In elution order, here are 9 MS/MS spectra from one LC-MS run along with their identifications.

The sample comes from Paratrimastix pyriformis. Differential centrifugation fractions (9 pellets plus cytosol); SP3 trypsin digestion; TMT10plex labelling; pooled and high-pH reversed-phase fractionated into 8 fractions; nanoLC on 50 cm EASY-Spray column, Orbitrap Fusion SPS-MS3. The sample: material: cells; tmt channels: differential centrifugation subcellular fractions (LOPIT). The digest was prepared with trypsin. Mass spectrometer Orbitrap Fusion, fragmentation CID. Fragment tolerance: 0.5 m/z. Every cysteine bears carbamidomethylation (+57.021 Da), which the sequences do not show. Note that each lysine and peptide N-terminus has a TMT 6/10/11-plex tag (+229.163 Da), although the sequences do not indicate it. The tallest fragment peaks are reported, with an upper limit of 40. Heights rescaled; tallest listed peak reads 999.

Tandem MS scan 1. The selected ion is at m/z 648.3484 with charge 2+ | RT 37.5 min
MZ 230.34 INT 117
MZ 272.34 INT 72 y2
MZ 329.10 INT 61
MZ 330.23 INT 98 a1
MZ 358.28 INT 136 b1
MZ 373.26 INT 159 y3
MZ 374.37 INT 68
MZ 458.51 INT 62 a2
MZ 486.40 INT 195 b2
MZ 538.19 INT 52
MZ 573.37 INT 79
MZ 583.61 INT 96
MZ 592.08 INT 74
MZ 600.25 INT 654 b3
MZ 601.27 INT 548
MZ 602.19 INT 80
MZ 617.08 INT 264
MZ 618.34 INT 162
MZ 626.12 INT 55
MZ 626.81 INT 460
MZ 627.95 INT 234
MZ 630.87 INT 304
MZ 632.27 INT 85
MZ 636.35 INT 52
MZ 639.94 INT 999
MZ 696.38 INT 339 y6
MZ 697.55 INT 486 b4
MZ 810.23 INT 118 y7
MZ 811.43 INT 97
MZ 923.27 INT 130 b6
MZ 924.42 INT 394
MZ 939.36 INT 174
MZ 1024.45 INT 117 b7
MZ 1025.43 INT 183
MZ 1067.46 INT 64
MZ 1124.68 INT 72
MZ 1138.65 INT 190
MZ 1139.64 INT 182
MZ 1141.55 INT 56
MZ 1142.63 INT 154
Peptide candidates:
1) QQNPPETPR	99%
Precursor error: -0.8 ppm | From protein: Transmembrane protein (PAPYR_3475, A0ABQ8UMN6) | Order not fixed by the main ion series: P5-E6, P8-R9

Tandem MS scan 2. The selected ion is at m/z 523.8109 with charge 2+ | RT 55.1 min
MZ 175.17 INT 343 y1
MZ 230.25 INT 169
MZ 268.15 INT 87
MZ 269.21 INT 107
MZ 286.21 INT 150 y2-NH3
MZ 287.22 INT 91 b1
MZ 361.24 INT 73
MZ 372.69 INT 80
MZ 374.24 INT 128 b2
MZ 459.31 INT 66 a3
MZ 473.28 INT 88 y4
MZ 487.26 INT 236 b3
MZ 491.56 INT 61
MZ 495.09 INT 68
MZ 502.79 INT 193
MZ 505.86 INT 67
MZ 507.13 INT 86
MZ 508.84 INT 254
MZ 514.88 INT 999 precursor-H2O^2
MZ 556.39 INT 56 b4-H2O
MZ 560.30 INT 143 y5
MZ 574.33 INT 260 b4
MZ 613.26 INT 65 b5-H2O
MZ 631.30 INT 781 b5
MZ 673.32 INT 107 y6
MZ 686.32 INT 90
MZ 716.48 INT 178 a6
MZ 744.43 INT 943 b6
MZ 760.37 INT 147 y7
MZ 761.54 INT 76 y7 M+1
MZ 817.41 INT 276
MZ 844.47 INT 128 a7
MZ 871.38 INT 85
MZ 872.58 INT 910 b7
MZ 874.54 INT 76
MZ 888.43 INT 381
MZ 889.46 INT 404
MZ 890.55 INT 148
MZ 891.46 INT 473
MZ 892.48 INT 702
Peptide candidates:
1) GSLSGLQR	99%
Precursor error: -1.0 ppm | From protein: PH domain-containing protein (PAPYR_4931, A0ABQ8UIS6) | Order not fixed by the main ion series: none

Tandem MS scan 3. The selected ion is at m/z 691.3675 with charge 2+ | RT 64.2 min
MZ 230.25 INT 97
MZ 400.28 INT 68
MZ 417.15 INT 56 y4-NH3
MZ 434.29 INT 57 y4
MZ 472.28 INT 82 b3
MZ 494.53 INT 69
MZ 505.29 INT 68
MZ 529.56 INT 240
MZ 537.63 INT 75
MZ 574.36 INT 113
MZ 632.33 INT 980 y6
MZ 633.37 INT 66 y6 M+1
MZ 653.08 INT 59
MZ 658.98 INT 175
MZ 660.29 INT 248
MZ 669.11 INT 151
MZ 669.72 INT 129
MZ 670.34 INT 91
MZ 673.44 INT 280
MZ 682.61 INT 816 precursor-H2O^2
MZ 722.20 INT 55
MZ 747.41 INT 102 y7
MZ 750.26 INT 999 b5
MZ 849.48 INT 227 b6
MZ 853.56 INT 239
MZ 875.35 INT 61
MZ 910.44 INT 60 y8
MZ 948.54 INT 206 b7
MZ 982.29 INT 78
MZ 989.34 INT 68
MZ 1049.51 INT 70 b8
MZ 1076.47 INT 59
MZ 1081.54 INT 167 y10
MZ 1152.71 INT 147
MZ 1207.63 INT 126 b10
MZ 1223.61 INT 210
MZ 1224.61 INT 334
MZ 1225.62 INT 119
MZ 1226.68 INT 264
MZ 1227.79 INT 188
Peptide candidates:
1) AGNYDVVTGTR	99%
Precursor error: +0.3 ppm | From protein: Dolichol-phosphate mannosyltransferase subunit 1 (PAPYR_4204, A0ABQ8UKS7) | Order not fixed by the main ion series: G2-N3, G9-T10

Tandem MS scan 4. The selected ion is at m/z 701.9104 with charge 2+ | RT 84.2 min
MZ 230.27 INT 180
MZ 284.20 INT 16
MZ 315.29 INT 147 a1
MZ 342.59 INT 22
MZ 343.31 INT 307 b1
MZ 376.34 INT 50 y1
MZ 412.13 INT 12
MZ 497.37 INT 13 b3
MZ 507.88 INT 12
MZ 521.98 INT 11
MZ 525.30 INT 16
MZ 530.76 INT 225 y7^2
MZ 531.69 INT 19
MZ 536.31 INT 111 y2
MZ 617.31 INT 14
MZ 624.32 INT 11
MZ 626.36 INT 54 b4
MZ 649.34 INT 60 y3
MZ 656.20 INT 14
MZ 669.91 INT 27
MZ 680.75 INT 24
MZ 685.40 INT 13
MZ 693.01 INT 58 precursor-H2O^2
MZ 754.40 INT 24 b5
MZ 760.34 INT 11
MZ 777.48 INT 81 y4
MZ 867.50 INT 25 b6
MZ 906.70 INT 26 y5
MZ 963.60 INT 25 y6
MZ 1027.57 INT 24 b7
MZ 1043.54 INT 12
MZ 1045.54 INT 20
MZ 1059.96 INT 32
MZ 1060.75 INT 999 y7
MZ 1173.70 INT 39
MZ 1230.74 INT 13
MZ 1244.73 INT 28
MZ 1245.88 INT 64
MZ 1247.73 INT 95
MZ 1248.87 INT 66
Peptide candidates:
1) LPGEQLCK	99%
Precursor error: +0.5 ppm | From protein: non-specific serine/threonine protein kinase (PAPYR_7445, A0ABQ8UD33) | Order not fixed by the main ion series: none

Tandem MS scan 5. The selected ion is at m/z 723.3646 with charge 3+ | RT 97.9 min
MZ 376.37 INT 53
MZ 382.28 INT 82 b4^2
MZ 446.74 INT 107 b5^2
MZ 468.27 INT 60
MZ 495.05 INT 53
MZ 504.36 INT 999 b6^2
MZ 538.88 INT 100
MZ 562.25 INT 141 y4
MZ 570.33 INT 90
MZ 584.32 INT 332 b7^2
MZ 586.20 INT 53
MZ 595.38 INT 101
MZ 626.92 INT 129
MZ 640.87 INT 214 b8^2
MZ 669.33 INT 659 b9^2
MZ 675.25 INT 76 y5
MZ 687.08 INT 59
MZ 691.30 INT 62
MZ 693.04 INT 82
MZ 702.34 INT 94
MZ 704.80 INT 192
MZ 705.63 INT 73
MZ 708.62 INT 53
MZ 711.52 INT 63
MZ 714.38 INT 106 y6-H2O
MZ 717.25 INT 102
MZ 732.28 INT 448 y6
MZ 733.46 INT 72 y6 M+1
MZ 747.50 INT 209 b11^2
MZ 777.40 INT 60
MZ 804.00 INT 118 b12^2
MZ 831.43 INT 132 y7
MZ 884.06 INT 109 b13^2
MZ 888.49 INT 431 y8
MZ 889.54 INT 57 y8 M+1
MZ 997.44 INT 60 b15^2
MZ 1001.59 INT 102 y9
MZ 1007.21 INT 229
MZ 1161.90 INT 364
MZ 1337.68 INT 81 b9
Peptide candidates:
1) RTFEEDCLGVGLCINR	99%
Precursor error: +0.1 ppm | From protein: Ubiquitinconjugating enzyme subfamily protein (PAPYR_6789, A0ABQ8UK41) | Order not fixed by the main ion series: R1-E4, I14-N15

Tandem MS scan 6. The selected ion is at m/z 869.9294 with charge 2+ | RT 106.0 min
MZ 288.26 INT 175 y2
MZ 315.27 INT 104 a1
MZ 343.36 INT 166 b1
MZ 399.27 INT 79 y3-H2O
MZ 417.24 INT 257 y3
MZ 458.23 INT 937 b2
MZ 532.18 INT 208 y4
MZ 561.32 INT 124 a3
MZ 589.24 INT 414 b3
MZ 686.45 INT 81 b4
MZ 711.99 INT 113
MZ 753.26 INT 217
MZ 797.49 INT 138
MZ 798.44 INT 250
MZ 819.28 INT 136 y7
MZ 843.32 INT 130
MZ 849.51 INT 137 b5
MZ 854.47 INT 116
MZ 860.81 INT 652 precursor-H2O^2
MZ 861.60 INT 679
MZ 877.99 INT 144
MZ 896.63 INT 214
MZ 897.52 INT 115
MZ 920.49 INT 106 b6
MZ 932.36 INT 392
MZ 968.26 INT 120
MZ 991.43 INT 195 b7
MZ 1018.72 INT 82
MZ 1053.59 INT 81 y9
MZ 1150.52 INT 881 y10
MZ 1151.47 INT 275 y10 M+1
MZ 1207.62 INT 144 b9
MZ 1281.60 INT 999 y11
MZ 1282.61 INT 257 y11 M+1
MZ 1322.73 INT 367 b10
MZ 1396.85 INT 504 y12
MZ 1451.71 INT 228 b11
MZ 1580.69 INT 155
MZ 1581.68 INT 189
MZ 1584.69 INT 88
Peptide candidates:
1) IDMPYAASEDELR	99%
Precursor error: -0.2 ppm | From protein: GTP-binding protein SAR1B (PAPYR_4898, A0ABQ8ULI3) | Order not fixed by the main ion series: S8-E9, L12-R13

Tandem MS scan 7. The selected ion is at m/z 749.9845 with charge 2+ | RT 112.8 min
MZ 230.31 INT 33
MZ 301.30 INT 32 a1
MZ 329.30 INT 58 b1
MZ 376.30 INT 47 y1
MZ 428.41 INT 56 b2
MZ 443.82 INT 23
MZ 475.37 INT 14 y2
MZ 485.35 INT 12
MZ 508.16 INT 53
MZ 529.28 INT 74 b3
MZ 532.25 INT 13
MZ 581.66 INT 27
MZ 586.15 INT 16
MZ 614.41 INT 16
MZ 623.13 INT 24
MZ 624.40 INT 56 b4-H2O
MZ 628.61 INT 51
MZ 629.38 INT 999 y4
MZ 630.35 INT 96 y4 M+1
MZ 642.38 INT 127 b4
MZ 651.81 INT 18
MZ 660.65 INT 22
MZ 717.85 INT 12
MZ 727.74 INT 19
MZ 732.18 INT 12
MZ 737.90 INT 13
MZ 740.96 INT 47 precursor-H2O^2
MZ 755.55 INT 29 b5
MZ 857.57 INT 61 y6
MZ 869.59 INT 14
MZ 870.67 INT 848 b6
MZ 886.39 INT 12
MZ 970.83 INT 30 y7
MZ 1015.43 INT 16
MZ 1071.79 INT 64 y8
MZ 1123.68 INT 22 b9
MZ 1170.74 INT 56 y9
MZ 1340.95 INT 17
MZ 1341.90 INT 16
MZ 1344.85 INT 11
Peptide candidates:
1) VVTIIDPGVK	99%
Precursor error: +0.6 ppm | From protein: Alpha-glucosidase 2 (PAPYR_2703, A0ABQ8UNW1) | Order not fixed by the main ion series: P7-G8

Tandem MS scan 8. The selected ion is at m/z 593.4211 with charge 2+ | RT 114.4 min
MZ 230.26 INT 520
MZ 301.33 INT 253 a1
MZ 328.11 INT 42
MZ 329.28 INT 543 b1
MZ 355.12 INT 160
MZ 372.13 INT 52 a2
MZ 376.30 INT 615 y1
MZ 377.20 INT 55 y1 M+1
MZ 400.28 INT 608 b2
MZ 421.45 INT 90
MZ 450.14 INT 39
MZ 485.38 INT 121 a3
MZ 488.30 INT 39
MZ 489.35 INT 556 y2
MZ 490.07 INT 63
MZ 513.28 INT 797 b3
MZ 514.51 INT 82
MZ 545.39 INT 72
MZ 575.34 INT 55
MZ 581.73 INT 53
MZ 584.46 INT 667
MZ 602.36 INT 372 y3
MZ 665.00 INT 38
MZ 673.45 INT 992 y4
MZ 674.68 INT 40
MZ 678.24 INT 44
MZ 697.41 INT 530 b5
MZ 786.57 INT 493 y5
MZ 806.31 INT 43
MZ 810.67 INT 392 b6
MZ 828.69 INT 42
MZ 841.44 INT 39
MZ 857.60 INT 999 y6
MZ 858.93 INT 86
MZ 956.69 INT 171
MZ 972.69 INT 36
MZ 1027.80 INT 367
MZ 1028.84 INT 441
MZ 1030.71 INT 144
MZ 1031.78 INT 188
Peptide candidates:
1) VAIALLK	99%
Precursor error: +1.2 ppm | From protein: Growth hormone regulated TBC protein 1 A (PAPYR_10206, A0ABQ8U6H7) | Order not fixed by the main ion series: none

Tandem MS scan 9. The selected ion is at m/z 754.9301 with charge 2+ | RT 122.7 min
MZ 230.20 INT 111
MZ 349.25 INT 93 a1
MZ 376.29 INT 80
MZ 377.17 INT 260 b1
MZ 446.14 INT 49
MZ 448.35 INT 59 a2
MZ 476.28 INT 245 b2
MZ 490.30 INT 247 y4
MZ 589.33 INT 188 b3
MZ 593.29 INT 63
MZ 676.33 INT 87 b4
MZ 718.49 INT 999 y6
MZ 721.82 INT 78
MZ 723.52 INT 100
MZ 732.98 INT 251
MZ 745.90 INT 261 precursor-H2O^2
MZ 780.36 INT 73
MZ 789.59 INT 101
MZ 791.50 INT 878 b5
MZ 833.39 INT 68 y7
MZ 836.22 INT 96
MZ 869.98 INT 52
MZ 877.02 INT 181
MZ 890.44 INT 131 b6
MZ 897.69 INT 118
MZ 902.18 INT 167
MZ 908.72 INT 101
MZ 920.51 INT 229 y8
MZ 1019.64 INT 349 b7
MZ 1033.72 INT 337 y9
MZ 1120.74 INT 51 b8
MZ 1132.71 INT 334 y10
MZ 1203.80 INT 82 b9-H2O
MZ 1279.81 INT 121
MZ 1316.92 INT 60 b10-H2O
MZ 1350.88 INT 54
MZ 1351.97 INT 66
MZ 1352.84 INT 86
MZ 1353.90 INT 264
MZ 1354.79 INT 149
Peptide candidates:
1) FVLSDVETTLR	99%
Precursor error: +0.5 ppm | From protein: Structural maintenance of chromosomes protein (PAPYR_1950, A0ABQ8UV10) | Order not fixed by the main ion series: T9-R11